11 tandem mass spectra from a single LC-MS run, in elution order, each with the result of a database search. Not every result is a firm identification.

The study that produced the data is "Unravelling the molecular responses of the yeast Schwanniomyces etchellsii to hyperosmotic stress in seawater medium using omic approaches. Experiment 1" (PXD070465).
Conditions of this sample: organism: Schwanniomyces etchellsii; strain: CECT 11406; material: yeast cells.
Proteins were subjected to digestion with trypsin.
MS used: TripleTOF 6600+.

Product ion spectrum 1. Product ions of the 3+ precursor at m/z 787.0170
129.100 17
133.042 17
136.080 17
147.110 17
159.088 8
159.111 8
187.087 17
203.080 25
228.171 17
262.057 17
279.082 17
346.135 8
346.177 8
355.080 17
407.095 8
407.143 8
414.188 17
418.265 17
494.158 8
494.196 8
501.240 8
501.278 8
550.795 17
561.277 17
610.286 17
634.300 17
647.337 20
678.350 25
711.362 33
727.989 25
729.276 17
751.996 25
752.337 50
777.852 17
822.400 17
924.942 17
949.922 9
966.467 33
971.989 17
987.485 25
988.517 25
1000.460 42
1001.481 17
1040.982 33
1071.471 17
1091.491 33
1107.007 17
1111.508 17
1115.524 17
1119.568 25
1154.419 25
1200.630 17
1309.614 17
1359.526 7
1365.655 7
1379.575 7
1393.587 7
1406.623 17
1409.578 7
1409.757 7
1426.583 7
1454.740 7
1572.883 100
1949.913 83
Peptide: MM(ox)MTSGQAVKYDGAFDC(cam)FRK
Confidence: weak, 45%
Alternative assignments: M(ox)MMTSGQAVKYDGAFDC(cam)FRK - very weak, 15%
Neutral mass: 2358.029 Da
Identified fragments (top candidate): imm C(cam) 133.04, b2 279.08, y16^2 924.94, y17-H2O^2 966.47, y8 1000.46, y18^2 1040.98, y17 1949.91

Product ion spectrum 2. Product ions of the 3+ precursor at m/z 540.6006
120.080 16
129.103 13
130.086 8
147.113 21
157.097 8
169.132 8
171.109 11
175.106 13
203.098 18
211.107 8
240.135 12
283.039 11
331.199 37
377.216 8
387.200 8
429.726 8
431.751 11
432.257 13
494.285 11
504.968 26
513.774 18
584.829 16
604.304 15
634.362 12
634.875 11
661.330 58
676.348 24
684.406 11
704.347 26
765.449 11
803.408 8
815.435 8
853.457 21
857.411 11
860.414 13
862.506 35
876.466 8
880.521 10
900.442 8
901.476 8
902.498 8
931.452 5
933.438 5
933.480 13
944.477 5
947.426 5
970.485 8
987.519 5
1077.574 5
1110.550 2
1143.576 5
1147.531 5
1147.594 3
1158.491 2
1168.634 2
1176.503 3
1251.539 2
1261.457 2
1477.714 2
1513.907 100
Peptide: GSLGGTC(cam)LNVGC(cam)IPSK
Confidence: strong, 90%
Neutral mass: 1618.780 Da | Order taken from the database: G1-T6, L8-V10, P14-S15
Identified fragments: y1-NH3 130.09, y1 147.11, y3-H2O^2 157.10, b3-H2O 240.14, y3 331.20, y5 604.30, y6 661.33, y8-NH3 857.41, y9-NH3 970.49, y9 987.52, y10 1147.53, b12-H2O 1158.49, b12 1176.50

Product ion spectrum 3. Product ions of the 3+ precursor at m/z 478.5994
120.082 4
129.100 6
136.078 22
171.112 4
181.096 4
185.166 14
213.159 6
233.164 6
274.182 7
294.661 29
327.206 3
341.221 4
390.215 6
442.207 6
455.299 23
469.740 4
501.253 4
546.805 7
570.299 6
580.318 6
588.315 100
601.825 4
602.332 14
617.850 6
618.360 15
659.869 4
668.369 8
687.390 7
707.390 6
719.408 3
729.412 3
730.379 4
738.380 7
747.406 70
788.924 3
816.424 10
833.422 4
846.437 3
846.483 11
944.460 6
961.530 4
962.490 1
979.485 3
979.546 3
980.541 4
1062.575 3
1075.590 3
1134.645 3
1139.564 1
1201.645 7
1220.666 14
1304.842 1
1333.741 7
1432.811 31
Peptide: KLNVYEVPTGWK
Confidence: strong, 90%
Neutral mass: 1432.776 Da | Order taken from the database: K1-V4, P8-T9, G10-K12
Identified fragments: imm Y 136.08, y5^2 294.66, LNV internal 327.21, y3 390.22, PTGW internal 442.21, b4 455.30, y5-H2O 570.30, y5 588.32, b5 618.36, y6 687.39, a6 719.41, b6-NH3 730.38, b6 747.41, y7 816.42, b7 846.48, y8 979.49

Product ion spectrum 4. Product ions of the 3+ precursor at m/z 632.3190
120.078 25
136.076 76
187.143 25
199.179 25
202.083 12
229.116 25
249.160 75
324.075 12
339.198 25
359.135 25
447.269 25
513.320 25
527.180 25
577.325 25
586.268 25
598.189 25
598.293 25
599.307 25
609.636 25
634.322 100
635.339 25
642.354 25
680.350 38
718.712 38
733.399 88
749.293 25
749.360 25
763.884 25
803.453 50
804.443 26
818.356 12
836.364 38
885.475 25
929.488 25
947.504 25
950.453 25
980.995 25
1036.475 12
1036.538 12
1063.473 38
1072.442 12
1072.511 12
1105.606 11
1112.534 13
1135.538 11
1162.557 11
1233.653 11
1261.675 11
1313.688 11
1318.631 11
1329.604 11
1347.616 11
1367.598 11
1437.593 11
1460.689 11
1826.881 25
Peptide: YRDAQDSIGGVVTC(cam)VVR
Confidence: strong, 90%
Neutral mass: 1893.935 Da | Order taken from the database: Y1-Q5, D6-S7, I8-G10, T13-R17
Identified fragments: imm Y 136.08, y5 634.32, y6 733.40, b7-H2O 818.36, b7 836.36, y9-NH3 929.49, b10 1063.47, b11 1162.56, y12 1261.68

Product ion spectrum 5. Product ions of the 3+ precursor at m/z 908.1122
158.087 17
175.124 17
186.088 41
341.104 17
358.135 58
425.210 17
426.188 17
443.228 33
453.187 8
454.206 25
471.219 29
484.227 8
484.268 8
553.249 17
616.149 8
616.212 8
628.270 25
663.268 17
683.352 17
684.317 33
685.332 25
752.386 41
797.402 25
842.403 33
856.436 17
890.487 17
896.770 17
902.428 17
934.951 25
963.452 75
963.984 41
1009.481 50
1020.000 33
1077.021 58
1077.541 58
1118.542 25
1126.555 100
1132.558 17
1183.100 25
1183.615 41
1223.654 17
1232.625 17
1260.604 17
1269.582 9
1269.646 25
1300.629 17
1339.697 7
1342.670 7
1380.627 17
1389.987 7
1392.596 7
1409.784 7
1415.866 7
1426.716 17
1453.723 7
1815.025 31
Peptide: NAGDIVNIGSVAGREPYPGGAVYC(cam)ASK
Confidence: strong, 90%
Neutral mass: 2721.315 Da | Order taken from the database: N1-A2, G3-D4, S10-E15, P16-Y17, P18-V22, Y23-K27
Identified fragments: b2 186.09, b4-NH3 341.10, b4 358.14, b5 471.22, y5 628.27, b8 797.40, p-NH3^3 902.43, y18^2 934.95, y19^2 963.45, y10 1009.48, y20^2 1020.00, y21^2 1077.02, y22^2 1126.56, y23^2 1183.10, y25-NH3^2 1260.60, y12 1269.58, y13-H2O 1380.63, b15 1453.72

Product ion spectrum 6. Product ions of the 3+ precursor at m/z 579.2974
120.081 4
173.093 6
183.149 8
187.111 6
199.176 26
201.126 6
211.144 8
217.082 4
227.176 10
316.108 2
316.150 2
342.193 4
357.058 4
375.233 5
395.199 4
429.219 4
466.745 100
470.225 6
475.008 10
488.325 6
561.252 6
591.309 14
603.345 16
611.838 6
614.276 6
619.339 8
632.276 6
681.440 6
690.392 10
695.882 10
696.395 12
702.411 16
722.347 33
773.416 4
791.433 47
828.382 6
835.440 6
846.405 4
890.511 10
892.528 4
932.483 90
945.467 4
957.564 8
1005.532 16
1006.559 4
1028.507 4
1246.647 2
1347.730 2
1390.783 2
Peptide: ATESTAAVDVTALEMVK
Confidence: very strong, 99%
Neutral mass: 1734.870 Da | Order taken from the database: A1-T2, E3-S4, A7-V8, L13-K17
Identified fragments: b2 173.09, DVT internal 316.15, b6 561.25, b7-H2O 614.28, y5 619.34, y6 690.39, y7-H2O 773.42, y7 791.43, b9-H2O 828.38, y8 890.51, b10 945.47, y9 1005.53, b11-H2O 1028.51, y12 1246.65, y13 1347.73

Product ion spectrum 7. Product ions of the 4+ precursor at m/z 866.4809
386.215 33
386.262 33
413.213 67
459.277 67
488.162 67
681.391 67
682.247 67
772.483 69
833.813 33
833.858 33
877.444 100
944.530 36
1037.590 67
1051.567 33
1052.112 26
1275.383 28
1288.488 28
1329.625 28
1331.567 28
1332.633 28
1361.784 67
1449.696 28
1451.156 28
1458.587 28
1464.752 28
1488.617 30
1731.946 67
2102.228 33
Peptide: NDEELNKLLGHVTIAQGGVLPNIHQSLLPSKK
Confidence: weak, 60%
Neutral mass: 3461.894 Da
Identified fragments: b4 488.16, y12^2 681.39, y7 772.48, y9 1037.59, b20^2 1051.57, y12 1361.78, p^2 1731.95

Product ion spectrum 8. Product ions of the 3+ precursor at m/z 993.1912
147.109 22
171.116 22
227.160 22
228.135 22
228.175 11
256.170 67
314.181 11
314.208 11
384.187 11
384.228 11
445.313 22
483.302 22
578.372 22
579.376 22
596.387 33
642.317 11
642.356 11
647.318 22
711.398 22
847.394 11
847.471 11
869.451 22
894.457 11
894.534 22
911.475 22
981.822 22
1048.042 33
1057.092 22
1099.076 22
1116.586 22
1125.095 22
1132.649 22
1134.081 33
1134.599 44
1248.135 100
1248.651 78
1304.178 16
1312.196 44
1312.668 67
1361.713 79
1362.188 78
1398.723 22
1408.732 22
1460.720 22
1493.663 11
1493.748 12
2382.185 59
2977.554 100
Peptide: AAIVQIDATPFKQWFETHYGQTLGKK
Confidence: strong, 90%
Neutral mass: 2976.552 Da | Order taken from the database: A1-I3, V4-Q5, A8-T9, P10-W14, F15-T22, L23-K26
Identified fragments: a3 228.18, b3 256.17, y4 445.31, b6-H2O 578.37, b6 596.39, b7 711.40, y17^2 1048.04, y19-H2O^2 1125.10, y19^2 1134.08, y21^2 1248.14, y23^2 1361.71, y12 1408.73, y20 2382.19, p 2977.55

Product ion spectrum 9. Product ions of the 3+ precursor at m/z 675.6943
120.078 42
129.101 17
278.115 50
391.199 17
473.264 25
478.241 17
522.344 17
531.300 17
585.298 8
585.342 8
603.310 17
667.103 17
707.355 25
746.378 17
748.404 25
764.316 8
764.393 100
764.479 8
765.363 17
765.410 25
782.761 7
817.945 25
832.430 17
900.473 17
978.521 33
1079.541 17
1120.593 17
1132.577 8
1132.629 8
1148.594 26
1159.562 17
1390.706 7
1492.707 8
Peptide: YNLPLFPTTTIGSFPQTK
Confidence: strong, 90%
Neutral mass: 2024.061 Da | Order taken from the database: Y1-N2, P4-F6, P7-T9, G12-F14, P15-K18
Identified fragments: imm F 120.08, y1-H2O 129.10, b2 278.12, b3 391.20, y4 473.26, y5-NH3 603.31, y7-H2O 746.38, b6 748.40, y7 764.39, y15^2 817.95, y9 978.52, b10 1148.59

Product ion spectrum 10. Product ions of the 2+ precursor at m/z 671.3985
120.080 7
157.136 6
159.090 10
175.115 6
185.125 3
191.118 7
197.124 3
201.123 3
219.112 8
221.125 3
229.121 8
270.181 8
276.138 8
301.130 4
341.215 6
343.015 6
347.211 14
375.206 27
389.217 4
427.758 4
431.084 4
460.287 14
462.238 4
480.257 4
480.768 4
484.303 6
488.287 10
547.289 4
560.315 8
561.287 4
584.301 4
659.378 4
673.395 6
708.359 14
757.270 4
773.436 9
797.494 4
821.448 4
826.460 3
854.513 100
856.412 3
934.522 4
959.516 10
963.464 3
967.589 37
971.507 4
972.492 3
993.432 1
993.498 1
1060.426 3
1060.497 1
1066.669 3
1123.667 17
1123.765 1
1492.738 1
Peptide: AFGVLPQLILDR
Confidence: moderate, 80%
Alternative assignments: AFGVLPQLIIDR - very weak, 10%
Neutral mass: 1340.782 Da
Identified fragments (top candidate): imm F 120.08, a2 191.12, b2 219.11, GVL internal 270.18, b3 276.14, a4 347.21, b4 375.21, y7^2 427.76, y8^2 484.30, b5 488.29, y7 854.51, y8 967.59, y9 1066.67, y10 1123.67

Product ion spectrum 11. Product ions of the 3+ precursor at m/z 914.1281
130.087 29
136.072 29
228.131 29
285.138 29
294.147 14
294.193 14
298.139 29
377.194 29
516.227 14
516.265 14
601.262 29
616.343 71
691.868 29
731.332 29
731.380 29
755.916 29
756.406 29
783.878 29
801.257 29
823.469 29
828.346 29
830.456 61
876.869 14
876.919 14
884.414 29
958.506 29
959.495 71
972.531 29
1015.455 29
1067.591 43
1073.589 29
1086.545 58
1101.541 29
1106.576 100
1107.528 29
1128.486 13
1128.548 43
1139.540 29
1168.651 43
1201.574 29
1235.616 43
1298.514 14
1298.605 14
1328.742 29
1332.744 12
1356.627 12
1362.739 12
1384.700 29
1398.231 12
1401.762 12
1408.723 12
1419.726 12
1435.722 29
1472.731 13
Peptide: HFILEEDMLEVDTTMLTPHEVLK
Confidence: strong, 90%
Neutral mass: 2739.362 Da | Order taken from the database: H1-F2, I3-D7, E10-V11, D12-T13, M15-L16, T17-K23
Identified fragments: y1-NH3 130.09, b2 285.14, y7 823.47, b7 884.41, b8 1015.46, y9 1067.59, b9 1128.55, y10 1168.65, b11 1356.63, y12 1384.70